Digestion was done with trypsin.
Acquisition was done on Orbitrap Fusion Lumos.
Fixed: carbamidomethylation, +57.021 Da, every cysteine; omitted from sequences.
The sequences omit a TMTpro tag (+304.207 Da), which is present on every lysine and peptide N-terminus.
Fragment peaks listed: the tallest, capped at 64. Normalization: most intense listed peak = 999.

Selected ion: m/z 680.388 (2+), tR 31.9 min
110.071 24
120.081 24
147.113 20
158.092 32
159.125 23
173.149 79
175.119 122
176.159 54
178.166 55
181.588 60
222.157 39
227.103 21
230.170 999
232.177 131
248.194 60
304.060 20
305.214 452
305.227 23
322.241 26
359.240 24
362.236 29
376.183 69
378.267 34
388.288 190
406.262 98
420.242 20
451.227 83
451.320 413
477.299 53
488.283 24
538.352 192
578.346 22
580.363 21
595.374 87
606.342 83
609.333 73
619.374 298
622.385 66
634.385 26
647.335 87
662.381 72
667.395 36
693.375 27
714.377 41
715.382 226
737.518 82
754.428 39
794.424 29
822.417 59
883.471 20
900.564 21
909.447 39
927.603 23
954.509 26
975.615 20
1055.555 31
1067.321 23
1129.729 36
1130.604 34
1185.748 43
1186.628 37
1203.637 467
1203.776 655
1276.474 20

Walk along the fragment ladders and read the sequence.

A neutral mass of 1358.761 Da follows from the precursor at m/z 680.388 with charge 2+.

Reading the y ions from the C-terminus, with water plus a proton (19.018) as the start:
y1 451.320: +432.302 = K(+304.21)
y2 538.352: +87.032 = S
y3 667.395: +129.043 = E
y4 754.428: +87.033 = S
y5 883.471: +129.043 = E
y6 954.509: +71.038 = A
From the last y ion to the whole peptide (MH+): 405.26 = T with the terminal +304.21

b series from the N-terminal end, starting value H+ (1.007):
b1 406.262: +405.255 = T with the terminal +304.21
b2 477.299: +71.037 = A
b3 606.342: +129.043 = E
b4 693.375: +87.033 = S
b5 822.417: +129.042 = E
b6 909.447: +87.030 = S
Last b ion to MH+ minus water: 432.31 = K(+304.21)

Assigned peptide TAESESK, theoretical mass 1358.754 Da.

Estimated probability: 90%
Peaks accounted for: y(1) at 451.320; y(2) at 538.352; y(3) at 667.395; y(4) at 754.428; y(5) at 883.471; y(6) at 954.509; b(1) at 406.262; b(2) at 477.299; b(3) at 606.342; b(4) at 693.375; b(5) at 822.417; b(6) at 909.447; a(1) at 378.267; a(3) at 578.346; a(5) at 794.424; whole tag at 305.214